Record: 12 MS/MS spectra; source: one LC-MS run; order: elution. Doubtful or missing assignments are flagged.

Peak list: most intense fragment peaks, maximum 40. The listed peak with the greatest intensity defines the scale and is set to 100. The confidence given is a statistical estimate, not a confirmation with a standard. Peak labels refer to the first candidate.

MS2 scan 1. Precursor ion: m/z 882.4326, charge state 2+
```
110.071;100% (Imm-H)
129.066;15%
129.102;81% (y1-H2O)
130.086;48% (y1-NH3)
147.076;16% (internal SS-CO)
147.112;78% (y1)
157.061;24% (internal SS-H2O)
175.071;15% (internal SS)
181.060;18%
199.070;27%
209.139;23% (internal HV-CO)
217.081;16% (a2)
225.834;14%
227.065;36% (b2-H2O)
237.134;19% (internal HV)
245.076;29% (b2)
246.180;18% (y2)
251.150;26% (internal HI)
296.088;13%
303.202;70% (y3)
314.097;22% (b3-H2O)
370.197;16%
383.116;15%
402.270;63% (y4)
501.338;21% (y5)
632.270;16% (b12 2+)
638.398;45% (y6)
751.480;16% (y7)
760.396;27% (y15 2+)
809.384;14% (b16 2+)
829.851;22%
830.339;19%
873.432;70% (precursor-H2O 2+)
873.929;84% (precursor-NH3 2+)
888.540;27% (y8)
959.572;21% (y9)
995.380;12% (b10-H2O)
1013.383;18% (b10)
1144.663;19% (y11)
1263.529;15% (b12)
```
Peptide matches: {"EDSSSNGQAHIHVVGVK": 0.99}
Modifications: none; Observed mass: 1762.851 Da; Residues whose order the peaks leave open: E1-D2, S3-N6, G7-Q8

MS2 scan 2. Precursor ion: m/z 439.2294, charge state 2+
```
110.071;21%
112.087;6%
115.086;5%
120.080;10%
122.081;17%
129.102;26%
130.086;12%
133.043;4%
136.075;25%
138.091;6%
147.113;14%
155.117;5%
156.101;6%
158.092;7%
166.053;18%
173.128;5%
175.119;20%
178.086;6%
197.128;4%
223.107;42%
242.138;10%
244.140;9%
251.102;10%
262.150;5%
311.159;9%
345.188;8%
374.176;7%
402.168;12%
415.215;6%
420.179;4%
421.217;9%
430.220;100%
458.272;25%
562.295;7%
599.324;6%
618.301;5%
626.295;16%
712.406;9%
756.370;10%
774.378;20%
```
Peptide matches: no confident match
Observed mass: 876.444 Da

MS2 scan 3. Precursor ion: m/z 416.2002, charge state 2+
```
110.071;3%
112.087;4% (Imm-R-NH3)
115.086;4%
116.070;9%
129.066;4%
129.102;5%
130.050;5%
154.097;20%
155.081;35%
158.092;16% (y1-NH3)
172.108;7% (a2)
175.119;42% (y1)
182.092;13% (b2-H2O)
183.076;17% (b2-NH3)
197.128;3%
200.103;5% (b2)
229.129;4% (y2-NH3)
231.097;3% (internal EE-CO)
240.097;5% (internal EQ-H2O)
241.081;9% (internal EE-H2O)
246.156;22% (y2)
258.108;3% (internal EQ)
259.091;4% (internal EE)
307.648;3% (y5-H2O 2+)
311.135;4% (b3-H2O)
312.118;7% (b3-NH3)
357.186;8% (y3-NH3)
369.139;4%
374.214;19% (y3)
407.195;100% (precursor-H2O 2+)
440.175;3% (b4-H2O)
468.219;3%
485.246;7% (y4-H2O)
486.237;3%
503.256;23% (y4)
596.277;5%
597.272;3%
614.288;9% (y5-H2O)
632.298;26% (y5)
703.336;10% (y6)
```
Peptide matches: {"QAEEQAR": 0.99}
Modifications: none; Observed mass: 830.386 Da; Residues whose order the peaks leave open: none

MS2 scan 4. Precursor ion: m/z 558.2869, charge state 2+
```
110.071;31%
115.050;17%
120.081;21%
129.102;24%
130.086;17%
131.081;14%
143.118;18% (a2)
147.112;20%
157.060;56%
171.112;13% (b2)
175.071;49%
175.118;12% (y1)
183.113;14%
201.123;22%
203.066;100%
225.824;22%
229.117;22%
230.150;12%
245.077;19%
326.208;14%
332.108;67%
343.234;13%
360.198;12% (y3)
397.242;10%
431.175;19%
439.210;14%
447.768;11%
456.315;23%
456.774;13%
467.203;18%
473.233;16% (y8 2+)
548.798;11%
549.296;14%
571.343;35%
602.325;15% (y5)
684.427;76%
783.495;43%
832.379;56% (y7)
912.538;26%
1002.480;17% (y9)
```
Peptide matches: {"LGIN(+0.98)DIEGQR": 0.98}
Modifications: deamidation on N4; Observed mass: 1114.559 Da; Residues whose order the peaks leave open: N4-D5, I6-E7, G8-Q9

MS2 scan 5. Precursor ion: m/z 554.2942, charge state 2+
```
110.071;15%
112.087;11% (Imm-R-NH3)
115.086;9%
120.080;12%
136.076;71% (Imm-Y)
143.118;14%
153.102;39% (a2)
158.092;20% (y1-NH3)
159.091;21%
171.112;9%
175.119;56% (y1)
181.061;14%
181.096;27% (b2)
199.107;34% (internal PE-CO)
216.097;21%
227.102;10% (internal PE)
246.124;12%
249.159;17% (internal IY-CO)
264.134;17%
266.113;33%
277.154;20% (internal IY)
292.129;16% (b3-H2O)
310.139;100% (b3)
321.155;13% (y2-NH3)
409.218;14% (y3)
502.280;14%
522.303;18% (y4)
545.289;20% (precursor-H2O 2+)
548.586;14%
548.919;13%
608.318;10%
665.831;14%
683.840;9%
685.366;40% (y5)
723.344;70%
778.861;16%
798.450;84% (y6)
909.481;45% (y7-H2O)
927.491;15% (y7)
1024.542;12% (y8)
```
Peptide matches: {"T(-18.01)PEIYLAYR": 0.75, "TPE(-18.01)IYLAYR": 0.10}
Same sequence; the site is what is uncertain.
Observed mass: 1106.574 Da

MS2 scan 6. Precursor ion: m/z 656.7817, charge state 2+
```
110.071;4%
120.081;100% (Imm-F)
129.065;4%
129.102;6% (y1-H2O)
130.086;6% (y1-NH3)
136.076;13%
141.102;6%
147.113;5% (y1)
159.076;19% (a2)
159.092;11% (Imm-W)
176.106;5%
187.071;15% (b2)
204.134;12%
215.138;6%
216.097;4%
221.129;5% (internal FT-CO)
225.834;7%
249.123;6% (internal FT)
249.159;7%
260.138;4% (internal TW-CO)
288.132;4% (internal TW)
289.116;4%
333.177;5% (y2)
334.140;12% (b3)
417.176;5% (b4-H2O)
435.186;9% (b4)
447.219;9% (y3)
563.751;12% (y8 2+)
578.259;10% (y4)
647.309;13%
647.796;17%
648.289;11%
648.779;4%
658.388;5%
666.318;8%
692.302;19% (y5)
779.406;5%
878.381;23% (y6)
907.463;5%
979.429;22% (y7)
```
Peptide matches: {"DAFTWNMNE(+57.02)K": 0.75, "another sequence or form": 0.25}
Observed mass: 1311.549 Da

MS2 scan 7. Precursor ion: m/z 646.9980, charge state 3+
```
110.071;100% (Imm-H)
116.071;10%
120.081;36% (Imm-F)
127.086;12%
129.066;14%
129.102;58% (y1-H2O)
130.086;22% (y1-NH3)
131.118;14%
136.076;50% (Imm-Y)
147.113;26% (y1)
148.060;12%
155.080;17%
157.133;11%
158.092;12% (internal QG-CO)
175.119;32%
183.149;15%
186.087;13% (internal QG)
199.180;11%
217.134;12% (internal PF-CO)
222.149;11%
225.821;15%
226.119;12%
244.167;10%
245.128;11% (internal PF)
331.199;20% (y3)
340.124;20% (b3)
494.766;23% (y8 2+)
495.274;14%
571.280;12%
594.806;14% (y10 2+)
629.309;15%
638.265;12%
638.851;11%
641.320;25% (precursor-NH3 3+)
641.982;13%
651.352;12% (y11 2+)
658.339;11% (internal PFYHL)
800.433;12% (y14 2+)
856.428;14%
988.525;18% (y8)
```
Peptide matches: {"N(-17.03)NQGQLIAEPFYHLPSK": 0.15, "NN(-17.03)QGQLIAEPFYHLPSK": 0.15, "NNQ(-17.03)GQLIAEPFYHLPSK": 0.05, "another sequence or form": 0.65}
Same sequence; the site is what is uncertain.
Observed mass: 1937.972 Da

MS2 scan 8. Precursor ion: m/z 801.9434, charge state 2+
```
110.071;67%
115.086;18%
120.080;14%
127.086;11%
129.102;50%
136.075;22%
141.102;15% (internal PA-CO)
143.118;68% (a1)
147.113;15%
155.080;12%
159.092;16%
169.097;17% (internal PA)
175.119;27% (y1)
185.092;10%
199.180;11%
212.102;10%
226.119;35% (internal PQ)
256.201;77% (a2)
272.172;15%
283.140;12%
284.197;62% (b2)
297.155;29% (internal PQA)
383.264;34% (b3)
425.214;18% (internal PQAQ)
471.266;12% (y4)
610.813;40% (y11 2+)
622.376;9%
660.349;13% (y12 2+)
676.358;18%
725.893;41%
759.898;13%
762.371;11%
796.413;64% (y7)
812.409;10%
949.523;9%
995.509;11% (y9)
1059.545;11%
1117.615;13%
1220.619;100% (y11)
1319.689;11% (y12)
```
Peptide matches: {"(+57.02)-LLVPQAQPPMPAQR": 0.35, "another sequence or form": 0.65}
Observed mass: 1601.872 Da

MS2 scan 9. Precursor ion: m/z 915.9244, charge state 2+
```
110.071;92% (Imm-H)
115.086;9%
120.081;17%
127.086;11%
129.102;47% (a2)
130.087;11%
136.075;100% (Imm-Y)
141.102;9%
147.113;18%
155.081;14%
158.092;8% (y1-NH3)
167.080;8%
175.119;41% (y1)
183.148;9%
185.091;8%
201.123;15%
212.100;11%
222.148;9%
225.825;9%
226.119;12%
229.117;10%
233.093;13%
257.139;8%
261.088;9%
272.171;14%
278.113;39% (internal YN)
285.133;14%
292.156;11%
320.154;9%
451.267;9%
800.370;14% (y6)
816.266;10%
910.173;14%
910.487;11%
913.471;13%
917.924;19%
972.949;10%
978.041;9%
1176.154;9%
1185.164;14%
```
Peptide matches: {"VGYNPYSHLAYNNYR": 0.35, "another sequence or form": 0.65}
Observed mass: 1829.834 Da

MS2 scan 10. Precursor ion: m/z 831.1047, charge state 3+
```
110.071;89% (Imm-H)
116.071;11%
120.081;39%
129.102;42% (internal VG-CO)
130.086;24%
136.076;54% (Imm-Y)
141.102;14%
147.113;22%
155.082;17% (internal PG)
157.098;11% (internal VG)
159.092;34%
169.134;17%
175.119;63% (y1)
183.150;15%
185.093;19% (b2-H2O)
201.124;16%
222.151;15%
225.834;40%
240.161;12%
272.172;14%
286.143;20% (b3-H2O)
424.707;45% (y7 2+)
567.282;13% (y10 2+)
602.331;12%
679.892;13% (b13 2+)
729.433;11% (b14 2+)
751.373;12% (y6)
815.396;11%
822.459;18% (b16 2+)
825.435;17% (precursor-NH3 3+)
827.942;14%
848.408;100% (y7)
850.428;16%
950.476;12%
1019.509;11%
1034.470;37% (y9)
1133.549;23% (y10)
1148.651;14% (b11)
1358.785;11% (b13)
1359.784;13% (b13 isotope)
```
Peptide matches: {"TTTLGLLHPVDPIVGEPGYC(+57.02)PVR": 0.60, "another sequence or form": 0.40}
Observed mass: 2490.292 Da

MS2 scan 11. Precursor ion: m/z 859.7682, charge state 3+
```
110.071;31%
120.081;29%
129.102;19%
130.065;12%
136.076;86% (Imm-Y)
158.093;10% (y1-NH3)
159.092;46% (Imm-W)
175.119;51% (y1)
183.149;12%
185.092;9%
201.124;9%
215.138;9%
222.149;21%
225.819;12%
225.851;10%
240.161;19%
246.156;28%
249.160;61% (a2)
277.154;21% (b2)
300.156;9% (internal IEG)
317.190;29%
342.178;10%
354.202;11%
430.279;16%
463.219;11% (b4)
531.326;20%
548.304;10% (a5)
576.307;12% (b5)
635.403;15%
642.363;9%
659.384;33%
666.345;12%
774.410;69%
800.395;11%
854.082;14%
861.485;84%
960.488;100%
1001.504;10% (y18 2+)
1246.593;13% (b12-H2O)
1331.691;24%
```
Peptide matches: {"YIEGLSAESNSISKWD(-18.01)QTLAARR": 0.05, "YIEGLSAESNSISKWDQT(-18.01)LAARR": 0.05, "YIEGLSAESNSIS(-18.01)KWDQTLAARR": 0.05, "YIEGLSAESNS(-18.01)ISKWDQTLAARR": 0.05, "another sequence or form": 0.80}
Same sequence; the site is what is uncertain.
Observed mass: 2576.283 Da

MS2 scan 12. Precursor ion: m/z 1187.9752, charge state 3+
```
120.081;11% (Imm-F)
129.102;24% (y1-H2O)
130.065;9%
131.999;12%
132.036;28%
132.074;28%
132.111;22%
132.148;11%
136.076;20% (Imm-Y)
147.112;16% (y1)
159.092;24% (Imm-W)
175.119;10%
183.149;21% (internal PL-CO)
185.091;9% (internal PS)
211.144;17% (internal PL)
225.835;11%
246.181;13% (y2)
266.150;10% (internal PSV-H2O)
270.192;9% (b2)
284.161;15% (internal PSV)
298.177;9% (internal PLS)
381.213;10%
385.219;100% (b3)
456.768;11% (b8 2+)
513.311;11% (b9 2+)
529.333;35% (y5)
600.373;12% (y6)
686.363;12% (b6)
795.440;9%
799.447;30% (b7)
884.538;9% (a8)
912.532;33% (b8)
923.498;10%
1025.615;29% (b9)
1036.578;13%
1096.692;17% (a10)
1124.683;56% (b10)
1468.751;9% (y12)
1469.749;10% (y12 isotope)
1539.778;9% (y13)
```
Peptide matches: {"RIN(+0.98)GPFLIIVPLSTLSNWAYEFDKWAPSVVK": 0.90}
Modifications: deamidation on N3; Observed mass: 3560.904 Da; Residues whose order the peaks leave open: R1-I2, G4-F6, P11-W18, Y20-W25, P27-V29

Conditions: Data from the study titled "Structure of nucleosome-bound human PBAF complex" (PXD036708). The specimen is from Homo sapiens. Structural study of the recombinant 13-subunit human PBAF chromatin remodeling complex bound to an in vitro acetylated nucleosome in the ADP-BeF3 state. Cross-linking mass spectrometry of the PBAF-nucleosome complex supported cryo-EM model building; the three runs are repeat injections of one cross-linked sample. Sample details: strain: Expi293F; material: purified recombinant PBAF complex bound to acetylated nucleosome; treatment: DSS cross-linking with ADP-BeF3. The digest was prepared with trypsin. Acquisition details: instrument Q Exactive, fragmentation HCD.